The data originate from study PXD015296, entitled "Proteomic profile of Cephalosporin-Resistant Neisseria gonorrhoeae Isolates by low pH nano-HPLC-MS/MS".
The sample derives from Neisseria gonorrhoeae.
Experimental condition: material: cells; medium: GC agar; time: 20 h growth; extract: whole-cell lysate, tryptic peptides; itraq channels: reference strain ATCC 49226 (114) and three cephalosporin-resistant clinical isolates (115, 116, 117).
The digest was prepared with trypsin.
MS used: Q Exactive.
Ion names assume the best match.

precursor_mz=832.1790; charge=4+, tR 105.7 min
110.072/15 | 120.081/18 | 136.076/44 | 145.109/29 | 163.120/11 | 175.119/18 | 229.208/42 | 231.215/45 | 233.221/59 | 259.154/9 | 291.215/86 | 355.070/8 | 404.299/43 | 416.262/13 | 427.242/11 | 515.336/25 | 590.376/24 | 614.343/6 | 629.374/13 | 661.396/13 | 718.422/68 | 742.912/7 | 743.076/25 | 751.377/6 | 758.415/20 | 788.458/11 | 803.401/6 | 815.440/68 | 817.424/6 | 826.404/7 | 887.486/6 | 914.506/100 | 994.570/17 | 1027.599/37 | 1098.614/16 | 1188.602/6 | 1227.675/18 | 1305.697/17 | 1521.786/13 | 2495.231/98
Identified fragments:
  291.215 y(1) +K(itraq4)
  404.299 y(2) +L
  661.396 y(5) +AGE
  718.422 y(6) +G
  994.570 y(8) +YL
  416.262 b(3) +(itraq4)-ASL
  515.336 b(4) +V
  629.374 b(5) +N
  758.415 b(6) +E
  815.440 b(7) +G
  914.506 b(8) +V
  1027.599 b(9) +L
  1098.614 b(10) +A
  1227.675 b(11) +E
  136.076 Imm-Y
  145.109 intact tag
Shortlist:
#1 (itraq4)-ASLVNEGVLAEMAAEM(ox)NVGDGLYLGAGELK(itraq4) 0.50
#2 (itraq4)-ASLVNEGVLAEM(ox)AAEMNVGDGLYLGAGELK(itraq4) 0.50
Positional isomers that this scan does not fully resolve.
Species: Neisseria gonorrhoeae